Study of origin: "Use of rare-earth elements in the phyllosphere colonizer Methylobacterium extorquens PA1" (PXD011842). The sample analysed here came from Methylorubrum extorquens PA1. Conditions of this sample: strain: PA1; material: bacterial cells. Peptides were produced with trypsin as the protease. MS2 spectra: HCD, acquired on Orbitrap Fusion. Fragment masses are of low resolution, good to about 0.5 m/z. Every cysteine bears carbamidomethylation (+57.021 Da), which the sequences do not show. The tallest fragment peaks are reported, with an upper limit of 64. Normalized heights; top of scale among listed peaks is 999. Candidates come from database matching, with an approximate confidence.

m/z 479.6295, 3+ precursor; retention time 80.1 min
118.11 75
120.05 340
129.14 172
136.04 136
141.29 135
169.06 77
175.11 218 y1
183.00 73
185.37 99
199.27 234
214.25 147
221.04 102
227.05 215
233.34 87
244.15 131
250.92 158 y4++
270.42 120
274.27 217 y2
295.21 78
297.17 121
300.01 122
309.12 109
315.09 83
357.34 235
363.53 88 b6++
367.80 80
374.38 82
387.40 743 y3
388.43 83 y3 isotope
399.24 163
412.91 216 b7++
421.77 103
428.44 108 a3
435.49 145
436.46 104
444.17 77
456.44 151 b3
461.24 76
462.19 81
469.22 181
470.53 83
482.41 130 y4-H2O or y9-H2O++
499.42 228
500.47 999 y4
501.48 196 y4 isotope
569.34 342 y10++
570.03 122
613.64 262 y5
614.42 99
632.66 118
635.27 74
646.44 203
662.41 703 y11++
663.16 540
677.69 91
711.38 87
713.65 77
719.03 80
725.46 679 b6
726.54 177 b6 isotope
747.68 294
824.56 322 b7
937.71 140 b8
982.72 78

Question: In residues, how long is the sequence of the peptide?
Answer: Peptide length = 12 residues.

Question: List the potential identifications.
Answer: IWRPGDVLILVR
Chance of being right: 99%
Not ruled out: none in contention

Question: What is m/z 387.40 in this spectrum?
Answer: At m/z 387.40 the ion is y3, which denotes the last 3 residues (LVR), charge 1+.